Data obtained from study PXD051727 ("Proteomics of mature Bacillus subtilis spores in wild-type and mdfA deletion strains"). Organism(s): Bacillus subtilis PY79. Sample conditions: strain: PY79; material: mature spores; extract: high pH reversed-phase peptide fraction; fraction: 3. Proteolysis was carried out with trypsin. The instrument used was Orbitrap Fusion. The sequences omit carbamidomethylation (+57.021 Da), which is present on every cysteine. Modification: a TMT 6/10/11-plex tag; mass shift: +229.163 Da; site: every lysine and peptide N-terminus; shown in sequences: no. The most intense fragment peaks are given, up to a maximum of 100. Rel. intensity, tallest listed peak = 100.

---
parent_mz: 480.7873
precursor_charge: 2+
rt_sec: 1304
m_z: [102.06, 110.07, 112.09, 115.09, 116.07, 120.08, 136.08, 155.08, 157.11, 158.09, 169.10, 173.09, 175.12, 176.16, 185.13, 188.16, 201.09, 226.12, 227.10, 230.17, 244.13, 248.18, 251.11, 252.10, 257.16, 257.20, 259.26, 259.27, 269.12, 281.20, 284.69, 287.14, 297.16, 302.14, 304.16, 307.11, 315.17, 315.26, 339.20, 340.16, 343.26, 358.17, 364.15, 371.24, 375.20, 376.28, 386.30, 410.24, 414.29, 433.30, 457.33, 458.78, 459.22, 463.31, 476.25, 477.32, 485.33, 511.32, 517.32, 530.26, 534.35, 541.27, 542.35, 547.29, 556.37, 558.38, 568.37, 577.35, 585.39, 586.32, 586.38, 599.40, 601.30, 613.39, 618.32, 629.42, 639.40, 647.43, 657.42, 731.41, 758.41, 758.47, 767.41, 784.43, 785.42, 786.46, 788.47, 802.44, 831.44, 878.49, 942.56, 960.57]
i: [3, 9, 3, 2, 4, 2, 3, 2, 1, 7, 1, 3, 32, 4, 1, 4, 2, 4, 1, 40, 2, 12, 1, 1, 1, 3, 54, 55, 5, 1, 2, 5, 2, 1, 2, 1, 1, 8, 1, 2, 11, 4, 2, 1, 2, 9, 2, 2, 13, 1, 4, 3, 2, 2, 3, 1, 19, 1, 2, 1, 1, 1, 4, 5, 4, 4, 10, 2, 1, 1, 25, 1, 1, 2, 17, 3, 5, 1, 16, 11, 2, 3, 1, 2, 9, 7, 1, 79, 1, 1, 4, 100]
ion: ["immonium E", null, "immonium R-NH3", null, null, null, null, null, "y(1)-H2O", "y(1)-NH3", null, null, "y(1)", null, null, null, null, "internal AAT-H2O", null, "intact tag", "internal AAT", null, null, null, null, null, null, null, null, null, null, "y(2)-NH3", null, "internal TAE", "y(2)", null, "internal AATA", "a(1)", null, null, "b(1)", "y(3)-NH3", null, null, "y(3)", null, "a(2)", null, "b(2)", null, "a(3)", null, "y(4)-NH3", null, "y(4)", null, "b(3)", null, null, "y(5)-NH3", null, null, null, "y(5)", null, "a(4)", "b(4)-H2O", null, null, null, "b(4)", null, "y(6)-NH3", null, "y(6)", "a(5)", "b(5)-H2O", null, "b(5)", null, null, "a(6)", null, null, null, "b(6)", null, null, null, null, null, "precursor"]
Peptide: LAATAER [very high]
Modified residues: only the fixed ones | Monoisotopic mass: 959.5603 Da | Mass error: -0.2 ppm | Intensity explained: 52% | Cleavages seen: 6 of 6 | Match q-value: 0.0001 | Protein: 1-deoxy-D-xylulose-5-phosphate synthase (dxs, P54523) | Protein positions: 218-224 | Protein's organism: Bacillus subtilis | Order taken from the database: none